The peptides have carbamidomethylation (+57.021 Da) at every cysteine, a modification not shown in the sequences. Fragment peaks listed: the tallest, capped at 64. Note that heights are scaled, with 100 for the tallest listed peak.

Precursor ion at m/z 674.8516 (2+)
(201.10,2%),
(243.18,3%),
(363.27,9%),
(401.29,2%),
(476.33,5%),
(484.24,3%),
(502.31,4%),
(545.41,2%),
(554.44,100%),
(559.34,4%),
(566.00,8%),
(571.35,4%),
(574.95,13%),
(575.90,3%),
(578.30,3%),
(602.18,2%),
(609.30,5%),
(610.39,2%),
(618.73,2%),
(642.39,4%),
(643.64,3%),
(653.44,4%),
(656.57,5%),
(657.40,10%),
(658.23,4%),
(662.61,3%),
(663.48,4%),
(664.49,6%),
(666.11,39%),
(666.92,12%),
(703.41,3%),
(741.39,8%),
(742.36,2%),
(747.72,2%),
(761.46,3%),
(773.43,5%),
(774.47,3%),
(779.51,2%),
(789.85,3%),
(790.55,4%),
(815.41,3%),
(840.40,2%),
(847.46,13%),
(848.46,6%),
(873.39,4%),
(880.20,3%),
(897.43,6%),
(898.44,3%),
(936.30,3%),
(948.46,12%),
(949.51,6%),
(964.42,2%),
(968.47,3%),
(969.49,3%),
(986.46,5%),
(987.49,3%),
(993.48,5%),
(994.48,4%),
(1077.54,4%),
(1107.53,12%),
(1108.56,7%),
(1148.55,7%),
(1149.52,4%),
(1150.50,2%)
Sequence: SIAETGSNILSEK (confidence 0.99)
Precursor error: +0.4 ppm
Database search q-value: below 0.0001
Precursor neutral mass: 1347.689 Da
Order not fixed by the main ion series: S1-I2, N8-I9, S11-K13
Peak identities: 363.27 (y3) | 476.33 (y4) | 703.41 (y6) | 790.55 (y7) | 847.46 (y8) | 948.46 (y9) | 1077.54 (y10) | 1148.55 (y11) | 574.95 (y11++) | 201.10 (b2) | 401.29 (b4) | 502.31 (b5) | 559.34 (b6) | 873.39 (b9) | 986.46 (b10) | 571.35 (y5-H2O) | 773.43 (y7-NH3) | 566.00 (y11-H2O++) | 484.24 (b5-H2O) | 968.47 (b10-H2O) | 969.49 (b10-NH3) | 666.11 (parent-H2O++) | 774.47 (y7-NH3 M+1) | 848.46 (y8 M+1) | 949.51 (y9 M+1) | 987.49 (b10 M+1) | 1149.52 (y11 M+1)

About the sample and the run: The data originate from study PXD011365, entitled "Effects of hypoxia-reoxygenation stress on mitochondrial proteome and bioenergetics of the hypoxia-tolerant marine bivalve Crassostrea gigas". Derived from Magallana gigas. Sample conditions: material: gill mitochondria; extract: phosphoprotein-enriched mitochondrial proteins. Cleaved with trypsin. Low-resolution MS/MS; allow 0.5 m/z on fragment masses.